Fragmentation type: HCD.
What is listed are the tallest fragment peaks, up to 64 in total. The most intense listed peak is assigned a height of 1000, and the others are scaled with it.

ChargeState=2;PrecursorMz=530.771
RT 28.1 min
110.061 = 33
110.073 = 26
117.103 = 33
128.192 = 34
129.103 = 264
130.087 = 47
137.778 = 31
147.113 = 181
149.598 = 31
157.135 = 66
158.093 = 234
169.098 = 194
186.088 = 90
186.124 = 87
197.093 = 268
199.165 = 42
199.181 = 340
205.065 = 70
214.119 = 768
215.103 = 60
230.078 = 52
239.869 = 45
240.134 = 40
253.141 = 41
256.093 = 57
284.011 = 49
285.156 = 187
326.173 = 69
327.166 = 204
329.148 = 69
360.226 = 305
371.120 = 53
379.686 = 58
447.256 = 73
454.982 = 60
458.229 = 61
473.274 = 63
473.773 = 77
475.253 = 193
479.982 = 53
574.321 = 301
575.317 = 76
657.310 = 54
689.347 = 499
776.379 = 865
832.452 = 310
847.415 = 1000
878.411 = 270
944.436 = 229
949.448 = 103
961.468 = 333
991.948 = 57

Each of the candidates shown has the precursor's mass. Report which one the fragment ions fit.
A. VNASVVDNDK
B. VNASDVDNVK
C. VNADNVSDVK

Candidate B, VNASDVDNVK.

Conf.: firm
Peaks accounted for:
  147.113 y1
  360.226 y3
  475.253 y4
  574.321 y5
  689.347 y6
  776.379 y7
  847.415 y8
  961.468 y9
  214.119 b2
  285.156 b3
  129.103 y1-H2O
  130.087 y1-NH3
  458.229 y4-NH3
  379.686 y7-H2O++
  944.436 y9-NH3
  197.093 b2-NH3
  186.124 a2
  158.093 NA-CO internal
  186.088 NA internal
  215.103 DV internal
  230.078 DN internal
  329.148 VDN internal